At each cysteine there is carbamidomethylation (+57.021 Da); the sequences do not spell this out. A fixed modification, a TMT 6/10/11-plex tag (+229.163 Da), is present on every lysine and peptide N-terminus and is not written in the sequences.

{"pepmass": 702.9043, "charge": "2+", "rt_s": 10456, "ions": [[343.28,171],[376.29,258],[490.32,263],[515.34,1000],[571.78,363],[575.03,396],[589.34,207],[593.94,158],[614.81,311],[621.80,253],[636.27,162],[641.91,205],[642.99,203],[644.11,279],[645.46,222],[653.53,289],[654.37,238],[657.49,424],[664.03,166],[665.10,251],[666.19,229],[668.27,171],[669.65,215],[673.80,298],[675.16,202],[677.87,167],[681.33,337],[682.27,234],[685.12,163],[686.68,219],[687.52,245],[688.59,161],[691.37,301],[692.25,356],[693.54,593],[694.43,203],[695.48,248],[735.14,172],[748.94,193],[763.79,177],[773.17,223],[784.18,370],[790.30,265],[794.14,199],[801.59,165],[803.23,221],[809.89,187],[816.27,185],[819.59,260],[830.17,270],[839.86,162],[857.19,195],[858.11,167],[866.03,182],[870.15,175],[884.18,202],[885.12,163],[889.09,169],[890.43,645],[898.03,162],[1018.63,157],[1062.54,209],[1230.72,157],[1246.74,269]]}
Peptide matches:
- LFVDADQIVR (85%)
- IFVDADQIVR (10%)
Elemental formula: C61[13C]4H106N15[15N]O18
Calculated mass: 1403.7976 Da
Precursor mass error: -2.5 ppm
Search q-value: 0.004
Peptide ends: one end was not made by the enzyme
Stretches of unproven order: D4-D6, I8-V9
Matched peaks (first sequence): [(515.34, "y4"), (890.43, "b6"), (693.54, "precursor-H2O²⁺"), (490.32, "b2"), (1062.54, "y9"), (589.34, "b3"), (816.27, "y7"), (343.28, "b1"), (1018.63, "b7"), (1230.72, "b9")]

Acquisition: The sample analysed here came from Rattus norvegicus. Rats were fed a choline-deficient L-amino acid-defined (CDAA) diet with cholesterol to induce NASH or a choline-supplemented (CSAA) control diet, and liver and plasma were profiled by TMT proteomics at 12 weeks to find fibrosis-predictive plasma biomarkers. Healthy and diseased animals were distributed equally across TMT plexes, and the results were integrated with liver RNA-Seq and histology. Sample conditions: strain: Han Wistar (RjHan:WI); time: 12 weeks on diet; diet: CDAA and CSAA animals mixed in one TMT plex. Digestion of the proteins employed trypsin. Note that the data were acquired on Orbitrap Fusion Lumos with CID fragmentation. Fragments were measured at unit resolution, so match them within 0.5 m/z.